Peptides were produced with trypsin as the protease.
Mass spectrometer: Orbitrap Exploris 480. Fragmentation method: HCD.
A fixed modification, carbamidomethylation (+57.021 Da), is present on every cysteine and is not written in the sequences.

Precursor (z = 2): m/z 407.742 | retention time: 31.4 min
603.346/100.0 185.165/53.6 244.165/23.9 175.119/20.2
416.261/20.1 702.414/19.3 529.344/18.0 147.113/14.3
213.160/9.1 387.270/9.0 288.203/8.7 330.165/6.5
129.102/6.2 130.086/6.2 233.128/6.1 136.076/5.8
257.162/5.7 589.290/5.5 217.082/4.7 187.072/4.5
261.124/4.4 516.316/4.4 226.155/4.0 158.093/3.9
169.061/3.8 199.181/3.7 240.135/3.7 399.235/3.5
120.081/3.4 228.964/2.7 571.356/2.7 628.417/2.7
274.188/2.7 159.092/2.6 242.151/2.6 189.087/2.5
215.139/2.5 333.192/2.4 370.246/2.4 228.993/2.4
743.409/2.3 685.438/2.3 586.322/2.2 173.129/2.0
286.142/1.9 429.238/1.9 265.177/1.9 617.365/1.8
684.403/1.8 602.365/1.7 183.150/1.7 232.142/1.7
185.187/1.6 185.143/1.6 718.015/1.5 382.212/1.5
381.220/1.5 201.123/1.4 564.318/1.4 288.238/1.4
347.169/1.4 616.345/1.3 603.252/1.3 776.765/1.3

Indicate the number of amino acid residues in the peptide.
It contains 7 residues.

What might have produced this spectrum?
EGVIQLR
Confidence: almost certain

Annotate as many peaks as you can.
- y(1)-NH3, 158.093
- b(2)-H2O, 169.061
- y(1), 175.119
- b(2), 187.072
- y(4)^2+, 265.177
- b(3), 286.142
- y(2), 288.203
- b(4)-H2O, 381.220
- parent-NH3^2+, 399.235
- y(3), 416.261
- y(4), 529.344
- y(5), 628.417
- y(6), 685.438

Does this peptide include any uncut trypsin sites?
No missed sites.

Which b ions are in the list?
b2 and b3.

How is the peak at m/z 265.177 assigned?
Assignment for m/z 265.177: y(4)^2+, i.e. the last 4 residues (IQLR), charge 2+.